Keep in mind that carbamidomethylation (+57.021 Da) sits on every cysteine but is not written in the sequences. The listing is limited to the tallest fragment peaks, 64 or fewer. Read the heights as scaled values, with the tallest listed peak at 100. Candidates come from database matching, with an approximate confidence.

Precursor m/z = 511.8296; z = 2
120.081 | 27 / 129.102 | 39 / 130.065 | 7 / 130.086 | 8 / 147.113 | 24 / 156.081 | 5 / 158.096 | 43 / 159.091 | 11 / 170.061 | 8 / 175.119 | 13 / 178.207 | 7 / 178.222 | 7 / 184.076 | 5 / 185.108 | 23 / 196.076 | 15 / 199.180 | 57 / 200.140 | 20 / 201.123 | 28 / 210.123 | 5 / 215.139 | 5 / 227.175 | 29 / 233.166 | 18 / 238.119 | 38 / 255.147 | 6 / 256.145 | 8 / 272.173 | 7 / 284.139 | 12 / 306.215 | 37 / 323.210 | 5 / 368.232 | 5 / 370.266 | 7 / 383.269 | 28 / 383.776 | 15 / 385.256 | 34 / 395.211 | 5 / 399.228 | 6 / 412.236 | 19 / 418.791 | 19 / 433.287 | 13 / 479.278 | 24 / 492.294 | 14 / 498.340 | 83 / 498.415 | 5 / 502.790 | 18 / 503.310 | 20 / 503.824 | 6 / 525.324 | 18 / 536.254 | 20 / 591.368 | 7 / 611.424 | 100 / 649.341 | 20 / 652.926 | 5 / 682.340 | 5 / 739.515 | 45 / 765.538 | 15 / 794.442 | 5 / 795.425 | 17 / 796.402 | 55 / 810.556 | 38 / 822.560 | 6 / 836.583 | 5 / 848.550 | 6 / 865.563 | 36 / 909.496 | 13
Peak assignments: {"175.119": "y1 +R", "272.173": "y2 +P", "385.256": "y3 +L", "498.340": "y4 +I", "611.424": "y5 +I", "306.215": "y5(2+)", "739.515": "y6 +K", "370.266": "y6(2+)", "810.556": "y7 +A", "284.139": "b2 +(+26)-WA", "412.236": "b3 +K", "525.324": "b4 +I", "848.550": "b7 +ILP", "255.147": "y2-NH3", "368.232": "y3-NH3", "395.211": "b3-NH3", "185.108": "a1", "256.145": "a2", "503.310": "p-NH3(2+)", "159.091": "imm(W)"}
Putative peptide: (+26)-WAKIILPR [85%]
Mods: an acetaldehyde adduct on the N-terminus
Precursor mass error: +1.0 ppm
Cleavages seen: 7 of 7
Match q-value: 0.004

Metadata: Synthetic tryptic peptide pools, 1 h LC gradient, Orbitrap Fusion Lumos, DDA with HCD, ion trap CID, ETD fragmentation methods. Recorded for this sample: run type: standard; material: synthetic tryptic peptide pool. Precursors were fragmented using HCD. Material: synthetic peptides.